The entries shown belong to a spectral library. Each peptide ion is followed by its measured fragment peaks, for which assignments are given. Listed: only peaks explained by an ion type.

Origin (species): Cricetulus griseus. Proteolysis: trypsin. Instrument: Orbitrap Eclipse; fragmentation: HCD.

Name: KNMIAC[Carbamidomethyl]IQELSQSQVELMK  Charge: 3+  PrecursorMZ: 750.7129
1088.543=100 (b9);
1049.528=93 (y9);
834.435=84 (y7);
718.339=78 (b6);
962.497=49 (y8);
831.411=40 (b7);
545.268=40 (b9++ isotope);
558.307=38 (b5);
1031.530=36 (y9-H2O);
310.177=34 (y5++);
544.762=31 (b9++);
747.410=31 (y6);
520.277=31 (y4)
Certainty: high, 99%

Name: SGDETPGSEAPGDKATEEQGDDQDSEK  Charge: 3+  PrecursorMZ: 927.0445
1145.481=100 (y22++);
924.888=26 (y17++);
490.178=18 (b5);
260.087=17 (b3);
1136.979=16 (y22-NH3++);
472.166=15 (b5-H2O);
960.403=9 (y18++);
1136.480=9 (y22-H2O++);
893.345=9 (y8);
1096.957=8 (y21++);
442.194=8 (int(PGSEA));
389.129=8 (b4);
346.122=7 (int(DET));
363.186=7 (y3);
245.076=6 (int(DE));
1848.745=6 (y17);
721.299=6 (y6);
1068.950=6 (y20++ isotope);
606.276=5 (y5);
1451.564=5 (y13);
1150.450=5 (y10);
1024.926=5 (y19++);
1279.485=4 (y11);
371.116=4 (b4-H2O);
361.134=4 (a4);
1021.407=4 (y9);
1579.671=4 (y14);
1068.454=4 (y20++);
916.378=3 (y17-NH3++);
444.173=3 (int(EEQG));
931.368=3 (b10);
1380.546=3 (y12);
1004.376=3 (y9-NH3);
921.047=3 (prec-H2O+++);
328.114=3 (int(DET-H2O));
1016.427=3 (y19-NH3++);
469.241=3 (int(PGDKA));
302.098=3 (int(GDE));
860.324=2 (b9)
Certainty: high, 99%

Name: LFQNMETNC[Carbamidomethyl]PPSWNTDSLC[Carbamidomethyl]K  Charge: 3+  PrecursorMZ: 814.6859
652.800=100 (y11++);
1304.594=42 (y11);
1207.538=38 (y10);
307.142=20 (y2);
837.370=18 (y7);
1110.488=17 (y9);
1023.456=16 (y8);
185.091=15 (int(PS));
507.257=15 (y4);
644.292=13 (y11-NH3++);
634.305=12 (b5);
723.333=12 (y6);
233.164=12 (a2);
604.273=11 (y10++);
1138.477=11 (b9);
261.160=9 (b2);
643.794=8 (y11-H2O++);
622.281=8 (y5);
763.351=8 (b6);
1190.526=6 (y10-NH3);
216.098=6 (int(TN));
282.146=6 (int(PPS));
1121.441=6 (b9-NH3);
978.430=6 (b8)
Certainty: high, 99%

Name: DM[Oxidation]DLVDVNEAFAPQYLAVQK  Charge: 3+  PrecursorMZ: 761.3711
946.534=100 (y8);
226.118=36 (int(PQ));
378.097=30 (b3);
491.185=29 (b4);
473.774=28 (y8++);
804.345=27 (b7);
1017.572=26 (y9);
1164.622=23 (y10);
705.270=22 (b6);
244.092=21 (int(NE));
389.182=19 (int(PQY));
263.069=18 (b2);
590.247=18 (b5);
721.421=16 (y6);
672.366=13 (int(PQYLAV))
Certainty: high, 99%

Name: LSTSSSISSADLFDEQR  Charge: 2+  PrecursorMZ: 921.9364
1167.524=100 (y10);
1080.489=33 (y9);
1367.637=24 (y12);
1280.608=20 (y11);
993.456=19 (y8);
807.400=16 (y6);
694.311=16 (y5);
1454.668=14 (y13);
547.245=13 (y4);
284.161=13 (b3-H2O);
432.223=10 (y3);
201.122=9 (b2);
303.176=8 (y2);
545.259=8 (b6-H2O);
371.189=6 (b4-H2O);
1149.512=6 (y10-H2O);
175.117=6 (y1);
458.220=5 (b5-H2O);
904.421=5 (y7-H2O);
258.106=5 (int(EQ));
173.127=4 (a2);
171.076=4 (int(ST-H2O));
1150.502=4 (y10-NH3);
563.263=4 (b6);
905.392=4 (y7-NH3);
240.096=4 (int(EQ-H2O));
189.086=4 (int(ST));
658.333=4 (b7-H2O)
Certainty: high, 99%

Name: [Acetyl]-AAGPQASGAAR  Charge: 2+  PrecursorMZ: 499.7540
379.201=100 (y8++);
532.283=87 (y6);
175.119=71 (y1);
461.246=66 (y5);
757.393=63 (y8);
226.119=49 (int(AGP));
185.091=44 (b2);
660.340=42 (y7);
370.688=26 (y8-NH3++);
814.417=24 (y9);
242.113=23 (b3);
283.140=20 (int(GPQ));
374.214=20 (y4);
643.318=17 (y7-NH3);
112.087=16 (imm(R-NH3))
Certainty: high, 99%